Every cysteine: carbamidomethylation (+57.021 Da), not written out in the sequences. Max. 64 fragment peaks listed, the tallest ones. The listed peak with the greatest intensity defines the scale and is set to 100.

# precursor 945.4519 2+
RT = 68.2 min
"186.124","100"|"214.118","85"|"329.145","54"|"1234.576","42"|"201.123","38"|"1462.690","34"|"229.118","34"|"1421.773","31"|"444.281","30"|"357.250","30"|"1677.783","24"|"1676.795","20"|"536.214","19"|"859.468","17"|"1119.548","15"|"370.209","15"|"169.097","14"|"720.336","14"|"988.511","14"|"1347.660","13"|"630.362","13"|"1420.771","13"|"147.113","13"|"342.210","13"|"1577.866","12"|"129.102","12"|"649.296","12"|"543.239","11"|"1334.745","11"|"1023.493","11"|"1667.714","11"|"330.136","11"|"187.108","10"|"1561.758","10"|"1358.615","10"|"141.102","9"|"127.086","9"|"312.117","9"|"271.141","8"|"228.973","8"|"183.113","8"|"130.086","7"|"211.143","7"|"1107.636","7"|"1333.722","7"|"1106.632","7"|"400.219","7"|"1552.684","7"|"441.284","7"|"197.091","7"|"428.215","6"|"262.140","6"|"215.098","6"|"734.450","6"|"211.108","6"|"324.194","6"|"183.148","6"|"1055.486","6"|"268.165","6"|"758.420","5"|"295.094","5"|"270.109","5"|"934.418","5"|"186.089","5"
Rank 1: NVDVDIDMETQWSPLK
Chance of being right: 0.99
Formula: C82H128N20O29S; Monoisotopic mass: 1888.8877 Da; Intensity explained: 63%; Bond coverage: 13 of 15
Assigned peaks: 129.10 is y1-H2O, 130.09 is y1-NH3, 147.11 is y1, 183.15 is int(PL-CO), 186.12 is a2, 197.09 is b2-NH3, 201.12 is int(DI-CO), 211.14 is int(PL), 214.12 is b2, 229.12 is int(DI), 312.12 is b3-NH3, 329.15 is b3, 357.25 is y3, 400.22 is a4, 428.22 is b4, 444.28 is y4, 543.24 is b5, 630.36 is y5, 758.42 is y6, 859.47 is y7, 988.51 is y8, 1119.55 is y9, 1234.58 is y10, 1347.66 is y11, 1462.69 is y12, 1561.76 is y13, 1676.80 is y14

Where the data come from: Conditions of this sample: organism: Metallosphaera javensis; material: whole cells; treatment: none (host monoculture). Protein digestion was performed with trypsin. Instrument = Orbitrap Exploris 480; fragmentation = HCD.